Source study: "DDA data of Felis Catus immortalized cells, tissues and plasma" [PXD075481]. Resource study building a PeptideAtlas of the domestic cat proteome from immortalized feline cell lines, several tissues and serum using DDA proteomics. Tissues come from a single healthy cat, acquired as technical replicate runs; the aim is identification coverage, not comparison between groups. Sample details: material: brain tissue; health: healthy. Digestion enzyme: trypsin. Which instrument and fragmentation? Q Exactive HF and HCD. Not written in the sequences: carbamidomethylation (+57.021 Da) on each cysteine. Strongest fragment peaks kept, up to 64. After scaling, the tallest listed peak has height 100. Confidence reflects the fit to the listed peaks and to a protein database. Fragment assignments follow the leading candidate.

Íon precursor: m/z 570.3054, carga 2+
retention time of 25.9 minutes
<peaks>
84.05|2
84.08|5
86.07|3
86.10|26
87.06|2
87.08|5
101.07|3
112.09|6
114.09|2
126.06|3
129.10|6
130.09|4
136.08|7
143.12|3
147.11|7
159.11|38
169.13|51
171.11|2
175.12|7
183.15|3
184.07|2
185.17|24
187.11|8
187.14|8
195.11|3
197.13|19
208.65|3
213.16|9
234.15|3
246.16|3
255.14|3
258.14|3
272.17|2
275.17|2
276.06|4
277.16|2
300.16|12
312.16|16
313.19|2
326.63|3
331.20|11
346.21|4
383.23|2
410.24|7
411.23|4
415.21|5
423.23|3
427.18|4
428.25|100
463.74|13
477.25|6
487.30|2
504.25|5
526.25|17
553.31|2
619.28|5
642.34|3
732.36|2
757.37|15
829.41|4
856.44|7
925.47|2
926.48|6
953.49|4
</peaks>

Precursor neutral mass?
1138.596 Da. Working: subtract the proton mass 1.00728 from the m/z, then multiply by 2.

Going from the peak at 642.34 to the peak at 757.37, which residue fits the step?
gap=115.03; residue=aspartate (D); residue mass=115.03

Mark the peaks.
Imm-K-NH3 at 84.08 | y1-H2O at 129.10 | y1-NH3 at 130.09 | y1 at 147.11 | a2 at 159.11 | internal VP-CO at 169.13 | b2 at 187.11 | internal PP at 195.11 | internal VP at 197.13 | y2 at 234.15 | internal PVD at 312.16 | y3-H2O at 313.19 | y3 at 331.20 | b4 at 383.23 | y4-H2O at 410.24 | internal DVDP at 427.18 | y4 at 428.25 | y9++ at 477.25 | y5-NH3 at 526.25 | y6 at 642.34 | y7 at 757.37 | y8 at 856.44 | y9 at 953.49

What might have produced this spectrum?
{"SVPVDVDPPSK": "high, 99%"}